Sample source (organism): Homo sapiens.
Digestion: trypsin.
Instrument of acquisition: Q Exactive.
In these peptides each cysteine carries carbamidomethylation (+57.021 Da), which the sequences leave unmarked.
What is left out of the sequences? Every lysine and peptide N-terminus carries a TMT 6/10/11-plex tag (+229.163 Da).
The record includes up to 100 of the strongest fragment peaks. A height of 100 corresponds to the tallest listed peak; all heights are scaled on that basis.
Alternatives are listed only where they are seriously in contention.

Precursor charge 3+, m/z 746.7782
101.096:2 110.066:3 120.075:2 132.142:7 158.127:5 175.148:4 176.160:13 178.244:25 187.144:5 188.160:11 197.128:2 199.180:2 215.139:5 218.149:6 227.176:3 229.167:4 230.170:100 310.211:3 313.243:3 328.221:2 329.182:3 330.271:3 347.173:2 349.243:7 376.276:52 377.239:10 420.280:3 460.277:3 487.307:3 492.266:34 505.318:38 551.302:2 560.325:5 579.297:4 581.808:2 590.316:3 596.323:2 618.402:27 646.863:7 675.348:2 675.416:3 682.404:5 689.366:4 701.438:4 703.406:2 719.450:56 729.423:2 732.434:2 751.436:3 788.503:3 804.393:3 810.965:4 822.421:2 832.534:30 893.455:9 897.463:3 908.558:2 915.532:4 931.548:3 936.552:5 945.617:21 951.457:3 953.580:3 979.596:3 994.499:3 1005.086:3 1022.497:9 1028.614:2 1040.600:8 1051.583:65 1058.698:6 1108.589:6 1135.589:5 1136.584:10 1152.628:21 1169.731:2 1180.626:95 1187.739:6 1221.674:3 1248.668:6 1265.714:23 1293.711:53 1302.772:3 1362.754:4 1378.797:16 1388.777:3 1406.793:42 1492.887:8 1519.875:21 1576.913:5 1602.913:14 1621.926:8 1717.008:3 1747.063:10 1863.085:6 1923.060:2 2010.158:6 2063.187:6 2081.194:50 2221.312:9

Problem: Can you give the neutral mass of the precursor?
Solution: The value is 2237.313 Da, the product of (m/z − 1.00728) and 3.

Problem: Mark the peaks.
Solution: 376.276 (y1), 505.318 (y2), 618.402 (y3), 719.450 (y4), 832.534 (y5), 945.617 (y6), 1058.698 (y7), 1187.739 (y8), 1302.772 (y9), 1747.063 (y11), 931.548 (y12++), 377.239 (b1), 492.266 (b2), 579.297 (b3), 936.552 (b4), 1051.583 (b5), 1180.626 (b6), 1293.711 (b7), 1406.793 (b8), 1519.875 (b9), 810.965 (b10++), 487.307 (y2-H2O), 701.438 (y4-H2O), 1169.731 (y8-H2O), 581.808 (b6-H2O++), 1388.777 (b8-H2O), 751.436 (b9-H2O++), 1602.913 (b10-H2O), 349.243 (a1), 551.302 (a3), 908.558 (a4), 1152.628 (a6), 1265.714 (a7), 1378.797 (a8), 187.144 (internal LT-CO), 197.128 (internal LT-H2O), 199.180 (internal IL-CO), 215.139 (internal LT), 227.176 (internal IL), 310.211 (internal LLT-H2O), 328.221 (internal LLT), 560.325 (internal DSK), 675.348 (internal DSKD), 689.366 (internal SKDE), 230.170 (cleaved tag)

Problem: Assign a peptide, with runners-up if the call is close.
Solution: FDSKDEILLTLEK
Confidence in the match: high, 99%

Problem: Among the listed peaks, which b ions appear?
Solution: b1, b2, b3, b4, b5, b6, b7, b8, b9 and b10.

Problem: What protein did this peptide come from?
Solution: Mitochondrial-processing peptidase subunit alpha (PMPCA, Q10713), residues 123 to 135.